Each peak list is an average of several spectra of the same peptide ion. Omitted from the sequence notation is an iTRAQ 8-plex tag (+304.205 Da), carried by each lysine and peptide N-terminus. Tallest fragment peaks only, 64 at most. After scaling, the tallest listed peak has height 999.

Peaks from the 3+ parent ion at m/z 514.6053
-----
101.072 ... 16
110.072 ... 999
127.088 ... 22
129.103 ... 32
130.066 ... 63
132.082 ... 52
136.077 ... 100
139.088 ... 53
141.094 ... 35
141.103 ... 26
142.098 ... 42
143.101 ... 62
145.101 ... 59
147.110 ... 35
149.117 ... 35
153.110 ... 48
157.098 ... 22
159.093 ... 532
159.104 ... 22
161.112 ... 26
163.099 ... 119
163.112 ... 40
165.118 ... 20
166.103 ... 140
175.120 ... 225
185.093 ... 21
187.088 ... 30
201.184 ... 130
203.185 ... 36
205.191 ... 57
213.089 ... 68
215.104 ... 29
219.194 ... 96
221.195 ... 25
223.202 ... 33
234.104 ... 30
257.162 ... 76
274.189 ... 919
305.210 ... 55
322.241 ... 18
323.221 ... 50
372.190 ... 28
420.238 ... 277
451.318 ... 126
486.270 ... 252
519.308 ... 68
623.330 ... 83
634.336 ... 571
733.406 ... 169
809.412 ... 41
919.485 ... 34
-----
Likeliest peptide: DVDVWHPDVR (high, 99%)
Chemical formula: C62[13C]7H104N19[15N]O20 | Calculated mass: 1540.7941 Da | Intensity explained: 72% | Backbone bonds with an ion: 8 of 9 | Source protein: Oligopeptidase A (prlC, P27298) | Species: Escherichia coli
Ion assignments:
175.120 → y1
274.189 → y2
486.270 → y4
623.330 → y5
809.412 → y6
420.238 → b1
519.308 → b2
634.336 → b3
733.406 → b4
919.485 → b5
257.162 → y2-NH3
372.190 → y3-NH3
185.093 → internal-PD-CO
213.089 → internal-PD
215.104 → internal-VD
110.072 → imm(H)
159.093 → imm(W)
305.210 → cleaved tag

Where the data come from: The sample comes from Escherichia coli. MS/MS fragmentation: HCD.